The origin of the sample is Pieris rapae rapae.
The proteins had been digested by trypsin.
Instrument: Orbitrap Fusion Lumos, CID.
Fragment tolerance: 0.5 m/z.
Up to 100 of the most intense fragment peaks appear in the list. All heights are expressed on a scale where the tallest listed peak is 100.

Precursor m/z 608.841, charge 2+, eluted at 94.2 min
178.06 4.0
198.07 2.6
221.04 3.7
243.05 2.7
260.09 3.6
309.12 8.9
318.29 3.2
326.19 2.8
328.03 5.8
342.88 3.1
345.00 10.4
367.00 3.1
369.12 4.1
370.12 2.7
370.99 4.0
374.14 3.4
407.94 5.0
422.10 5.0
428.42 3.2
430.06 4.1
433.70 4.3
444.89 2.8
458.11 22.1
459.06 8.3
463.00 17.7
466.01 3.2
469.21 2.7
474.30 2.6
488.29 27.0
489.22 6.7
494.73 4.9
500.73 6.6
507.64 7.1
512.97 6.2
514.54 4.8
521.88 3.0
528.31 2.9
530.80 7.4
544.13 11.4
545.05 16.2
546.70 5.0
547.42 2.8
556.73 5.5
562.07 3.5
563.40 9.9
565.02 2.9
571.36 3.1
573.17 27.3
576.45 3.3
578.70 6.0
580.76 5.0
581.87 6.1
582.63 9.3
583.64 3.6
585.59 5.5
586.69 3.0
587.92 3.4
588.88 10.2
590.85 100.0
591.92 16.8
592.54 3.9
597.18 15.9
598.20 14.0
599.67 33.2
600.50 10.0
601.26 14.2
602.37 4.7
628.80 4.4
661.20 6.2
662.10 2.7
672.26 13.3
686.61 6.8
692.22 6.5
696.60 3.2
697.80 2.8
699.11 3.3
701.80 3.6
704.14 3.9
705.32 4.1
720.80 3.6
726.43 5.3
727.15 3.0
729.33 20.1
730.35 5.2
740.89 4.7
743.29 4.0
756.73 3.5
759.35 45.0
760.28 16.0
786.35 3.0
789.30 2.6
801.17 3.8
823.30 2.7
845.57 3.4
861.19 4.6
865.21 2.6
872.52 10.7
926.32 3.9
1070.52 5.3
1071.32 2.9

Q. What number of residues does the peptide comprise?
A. Length: 11 residues.

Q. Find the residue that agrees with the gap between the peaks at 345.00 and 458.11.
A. The interval measures 113.11 and matches leucine or isoleucine (L/I), residue mass 113.08.

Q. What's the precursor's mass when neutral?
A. The neutral mass is 1215.667 Da, from (m/z − 1.00728) × 2.

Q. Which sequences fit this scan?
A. [Acetyl]-SSQLSAIDLLK - confident, 99%

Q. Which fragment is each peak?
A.
- 243.05: y2-NH3
- 260.09: y2
- 328.03: b3-NH3
- 345.00: b3
- 430.06: a4
- 458.11: b4
- 459.06: b4 13C
- 488.29: y4
- 489.22: y4 13C
- 544.13: y10++
- 545.05: b5
- 599.67: prec-H2O++
- 601.26: y5
- 602.37: y5 13C
- 672.26: y6
- 729.33: b7
- 730.35: b7 13C
- 759.35: y7
- 760.28: y7 13C
- 872.52: y8

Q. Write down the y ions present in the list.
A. y2, y4, y5, y6, y7, y8 and y10.

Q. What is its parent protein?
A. NADH dehydrogenase [ubiquinone] 1 subunit C2 (PMACD_LOCUS6880, A0A821S0N9, Pieris macdunnoughi), residues 2 to 12.